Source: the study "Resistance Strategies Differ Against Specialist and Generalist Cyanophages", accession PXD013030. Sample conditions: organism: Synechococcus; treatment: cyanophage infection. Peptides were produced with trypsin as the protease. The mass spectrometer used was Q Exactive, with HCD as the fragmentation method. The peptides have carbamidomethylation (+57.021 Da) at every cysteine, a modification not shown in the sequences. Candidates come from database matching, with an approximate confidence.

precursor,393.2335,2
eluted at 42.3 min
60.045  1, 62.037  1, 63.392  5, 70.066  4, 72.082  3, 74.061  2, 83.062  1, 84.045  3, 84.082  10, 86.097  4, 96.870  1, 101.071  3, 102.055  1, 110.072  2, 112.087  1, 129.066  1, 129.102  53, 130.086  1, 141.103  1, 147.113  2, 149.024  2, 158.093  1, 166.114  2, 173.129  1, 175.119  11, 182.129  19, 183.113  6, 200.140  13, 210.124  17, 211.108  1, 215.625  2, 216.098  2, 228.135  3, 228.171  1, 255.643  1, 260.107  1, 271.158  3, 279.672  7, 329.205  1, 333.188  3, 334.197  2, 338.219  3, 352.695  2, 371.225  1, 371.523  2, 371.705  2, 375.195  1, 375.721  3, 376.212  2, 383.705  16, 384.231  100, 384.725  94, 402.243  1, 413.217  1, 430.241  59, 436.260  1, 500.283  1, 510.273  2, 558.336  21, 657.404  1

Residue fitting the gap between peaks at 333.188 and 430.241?
The gap comes to 97.053. The residue that fits is proline (P), residue mass 97.053.

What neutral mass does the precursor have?
A neutral mass of 784.452 Da follows from (m/z − 1.00728) × 2.

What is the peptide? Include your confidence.
1. QVKPSAR (highly likely, 90%)

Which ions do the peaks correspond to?
  384.231 precursor-H2O^2
  384.725 precursor-NH3^2
  430.241 y4
  558.336 y5
  210.124 b2-H2O
  200.140 a2
  175.119 y1
  84.082 immonium K-NH3
  279.672 y5^2
  70.066 immonium P
  228.135 b2
  333.188 y3
  338.219 b3-H2O
  101.071 a1
  84.045 immonium Q-NH3
  271.158 y5-NH3^2
  72.082 immonium V
  215.625 y4^2
  112.087 immonium R-NH3
  158.093 y1-NH3
  60.045 immonium S
  413.217 y4-NH3
  211.108 b2-NH3
  228.171 int. VK
  329.205 y6^2
  436.260 b4-NH3
  657.404 y6

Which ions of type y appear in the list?
y1, y3, y4, y5 and y6.